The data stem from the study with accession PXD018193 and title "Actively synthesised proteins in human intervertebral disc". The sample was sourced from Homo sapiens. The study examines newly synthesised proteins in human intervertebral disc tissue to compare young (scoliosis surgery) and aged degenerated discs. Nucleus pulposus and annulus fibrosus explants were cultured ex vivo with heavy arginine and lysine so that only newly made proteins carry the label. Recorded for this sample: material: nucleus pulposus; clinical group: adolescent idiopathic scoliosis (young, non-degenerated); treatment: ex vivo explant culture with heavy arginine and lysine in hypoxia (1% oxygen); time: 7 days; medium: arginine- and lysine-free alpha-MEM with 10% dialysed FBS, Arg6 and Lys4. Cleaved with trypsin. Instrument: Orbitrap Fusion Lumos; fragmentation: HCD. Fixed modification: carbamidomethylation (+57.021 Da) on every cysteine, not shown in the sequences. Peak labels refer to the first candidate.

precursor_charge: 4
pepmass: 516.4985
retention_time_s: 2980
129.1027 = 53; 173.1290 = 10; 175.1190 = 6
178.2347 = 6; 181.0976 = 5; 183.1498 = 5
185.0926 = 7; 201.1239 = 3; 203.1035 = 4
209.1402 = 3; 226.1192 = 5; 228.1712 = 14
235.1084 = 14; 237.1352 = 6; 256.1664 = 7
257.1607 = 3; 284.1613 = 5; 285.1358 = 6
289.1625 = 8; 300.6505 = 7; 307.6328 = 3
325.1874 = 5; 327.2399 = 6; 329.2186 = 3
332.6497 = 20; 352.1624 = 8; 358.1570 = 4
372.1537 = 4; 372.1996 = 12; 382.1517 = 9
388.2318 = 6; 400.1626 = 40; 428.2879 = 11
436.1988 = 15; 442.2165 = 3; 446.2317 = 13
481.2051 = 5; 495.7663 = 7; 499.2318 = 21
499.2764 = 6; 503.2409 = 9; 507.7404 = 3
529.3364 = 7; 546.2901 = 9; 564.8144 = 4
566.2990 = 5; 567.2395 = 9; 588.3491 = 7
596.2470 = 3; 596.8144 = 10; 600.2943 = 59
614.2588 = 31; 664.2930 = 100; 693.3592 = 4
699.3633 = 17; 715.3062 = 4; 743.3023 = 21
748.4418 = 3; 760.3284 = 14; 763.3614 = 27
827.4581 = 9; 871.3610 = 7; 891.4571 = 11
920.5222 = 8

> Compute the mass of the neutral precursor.
2061.965 Da = 4 × (m/z − 1.00728).

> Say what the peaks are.
| m/z | ion |
|---|---|
| 175.1190 | y1 +R |
| 289.1625 | y2 +N |
| 436.1988 | y3 +M[+15.9949] |
| 567.2395 | y4 +M |
| 664.2930 | y5 +P |
| 332.6497 | y5^2+ |
| 763.3614 | y6 +V |
| 891.4571 | y7 +K |
| 446.2317 | y7^2+ |
| 495.7663 | y8^2+ +V |
| 546.2901 | y9^2+ +T |
| 596.8144 | y10^2+ +T |
| 400.1626 | b3 +DFH |
| 499.2318 | b4 +V |
| 614.2588 | b5 +D |
| 307.6328 | b5^2+ |
| 743.3023 | b6 +E |
| 372.1537 | b6^2+ |
| 871.3610 | b7 +Q |
| 372.1996 | y3-64 |
| 503.2409 | y4-64 |
| 600.2943 | y5-64 |
| 300.6505 | y5-64^2+ |
| 699.3633 | y6-64 |
| 827.4581 | y7-64 |
| 564.8144 | y10-64^2+ |
| 382.1517 | b3-18 |
| 596.2470 | b5-18 |
| 235.1084 | a2 |
| 715.3062 | a6 |
| 173.1290 | internal-TV-28 |
| 185.0926 | internal-TT-18 |
| 201.1239 | internal-TV |
| 203.1035 | internal-TT |
| 209.1402 | internal-HV-28 |
| 228.1712 | internal-VK |
| 237.1352 | internal-HV |
| 285.1358 | internal-FH |
| 327.2399 | internal-VKV |
| 329.2186 | internal-TVK |
| 352.1624 | internal-HVD |
| 428.2879 | internal-TVKV |
| 481.2051 | internal-HVDE |

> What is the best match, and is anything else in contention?
DFHVDEQTTVKVPMM[+15.9949]NR - 90%; alternatively DFHVDEQTTVKVPM[+15.9949]MNR - 5%
The site of the modification is ambiguous.

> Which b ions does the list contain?
b3, b4, b5, b6 and b7.

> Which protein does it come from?
Alpha-1-antiproteinase (SERPINA1, P34955, Bos taurus), residues 229 to 245.

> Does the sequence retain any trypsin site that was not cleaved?
Number missed: 1, directly after K11.